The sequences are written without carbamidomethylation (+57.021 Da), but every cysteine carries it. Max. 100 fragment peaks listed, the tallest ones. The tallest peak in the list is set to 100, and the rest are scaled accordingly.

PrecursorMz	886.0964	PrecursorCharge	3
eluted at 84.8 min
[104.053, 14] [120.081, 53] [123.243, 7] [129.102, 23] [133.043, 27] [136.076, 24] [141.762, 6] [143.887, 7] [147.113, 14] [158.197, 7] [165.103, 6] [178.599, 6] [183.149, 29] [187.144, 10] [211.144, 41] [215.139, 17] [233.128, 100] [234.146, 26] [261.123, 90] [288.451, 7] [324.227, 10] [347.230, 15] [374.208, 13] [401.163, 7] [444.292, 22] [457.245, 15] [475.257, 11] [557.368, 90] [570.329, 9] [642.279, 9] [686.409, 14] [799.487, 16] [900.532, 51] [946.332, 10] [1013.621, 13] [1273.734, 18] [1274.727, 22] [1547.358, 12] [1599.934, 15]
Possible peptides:
- VGDEEGMMNFCIPYITIEPIISK, probability 0.90
Monoisotopic mass: 2655.2634 Da
Mass error: +1.5 ppm
Backbone bonds with an ion: 10 of 22
Protein match: Flagellar motor switch protein FliM (fliM, A0A0B7GXU4)
Position in protein: 206-228
What each peak is:
m/z 104.05: immonium M
m/z 120.08: immonium F
m/z 129.10: a2
m/z 133.04: immonium C(cam)
m/z 136.08: immonium Y
m/z 147.11: y1
m/z 183.15: internal IP-CO
m/z 187.14: internal IT-CO
m/z 211.14: internal IP
m/z 215.14: internal IT
m/z 233.13: internal PY-CO
m/z 234.15: y2
m/z 261.12: internal PY
m/z 324.23: internal PII
m/z 347.23: y3
m/z 374.21: internal IPY
m/z 401.16: b4
m/z 475.26: internal PYIT
m/z 557.37: y5
m/z 686.41: y6
m/z 799.49: y7
m/z 900.53: y8
m/z 946.33: b9-NH3
m/z 1013.62: y9
m/z 1273.73: y11
m/z 1274.73: y11 13C

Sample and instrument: Sample details: material: cell pellet. Proteins were proteolysed with trypsin. Spectrometer: Q Exactive.